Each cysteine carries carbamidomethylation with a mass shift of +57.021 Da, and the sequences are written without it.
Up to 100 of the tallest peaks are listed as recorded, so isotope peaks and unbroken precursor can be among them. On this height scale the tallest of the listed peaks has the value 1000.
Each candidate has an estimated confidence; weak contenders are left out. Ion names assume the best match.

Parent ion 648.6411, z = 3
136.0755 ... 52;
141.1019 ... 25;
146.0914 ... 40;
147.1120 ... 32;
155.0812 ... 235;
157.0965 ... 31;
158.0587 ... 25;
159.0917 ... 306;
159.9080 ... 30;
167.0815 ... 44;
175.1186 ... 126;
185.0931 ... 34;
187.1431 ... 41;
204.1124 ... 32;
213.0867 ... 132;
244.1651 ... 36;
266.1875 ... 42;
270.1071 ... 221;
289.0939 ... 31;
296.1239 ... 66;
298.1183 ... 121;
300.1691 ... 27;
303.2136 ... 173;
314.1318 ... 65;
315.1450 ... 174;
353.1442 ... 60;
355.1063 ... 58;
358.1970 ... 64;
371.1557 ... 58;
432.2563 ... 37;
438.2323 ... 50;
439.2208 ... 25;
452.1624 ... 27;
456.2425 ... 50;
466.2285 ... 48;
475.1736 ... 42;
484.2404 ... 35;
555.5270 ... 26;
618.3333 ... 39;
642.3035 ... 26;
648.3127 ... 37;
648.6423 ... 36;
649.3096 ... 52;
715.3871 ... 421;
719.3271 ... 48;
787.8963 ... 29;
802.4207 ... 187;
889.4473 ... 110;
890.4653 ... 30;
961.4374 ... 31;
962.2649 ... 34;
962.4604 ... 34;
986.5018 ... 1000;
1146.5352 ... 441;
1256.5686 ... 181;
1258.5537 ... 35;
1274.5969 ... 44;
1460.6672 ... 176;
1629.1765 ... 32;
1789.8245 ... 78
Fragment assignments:
175.1186 → y1
303.2136 → y2
432.2563 → y3
618.3333 → y4
715.3871 → y5
358.1970 → y5(2+)
802.4207 → y6
889.4473 → y7
986.5018 → y8
1146.5352 → y9
1274.5969 → y10
1460.6672 → y11
1789.8245 → y14
155.0812 → b2
270.1071 → b3
371.1557 → b4
484.2404 → b5
1256.5686 → y10-H2O
353.1442 → b4-H2O
466.2285 → b5-H2O
456.2425 → a5
648.6423 → prec(3+)
157.0965 → int(PS-CO)
167.0815 → int(PS-H2O)
185.0931 → int(PS)
213.0867 → int(PD)
289.0939 → int(QC)
296.1239 → int(PDT-H2O)
300.1691 → int(LW)
314.1318 → int(PDT)
315.1450 → int(WQ)
475.1736 → int(WQC)
159.0917 → immonium W
Possible peptides:
1. GPDTLWQCPSSPWEKR (0.99)
Mods: only the fixed ones
Theoretical neutral mass: 1942.8996 Da
Precursor error: +1.0 ppm
Intensity explained: 82%
Bond coverage: 14 of 15
Source protein: Scavenger receptor cysteine-rich type 1 protein M130 (CD163, Q86VB7)
Protein's organism: Homo sapiens
Observed mass: 1942.901 Da
Residues whose order the peaks leave open: G1-P2

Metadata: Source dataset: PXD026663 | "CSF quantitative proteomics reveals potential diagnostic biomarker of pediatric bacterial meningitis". Organism(s): Homo sapiens. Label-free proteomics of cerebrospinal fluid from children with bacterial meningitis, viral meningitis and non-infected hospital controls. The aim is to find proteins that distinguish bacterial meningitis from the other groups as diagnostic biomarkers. Conditions of this sample: material: cerebrospinal fluid. Enzymatic digestion was performed using trypsin. The mass spectrometer was Q Exactive. These are deconvoluted peaks, so an ion of higher charge, the precursor included, can appear at its 1+ m/z.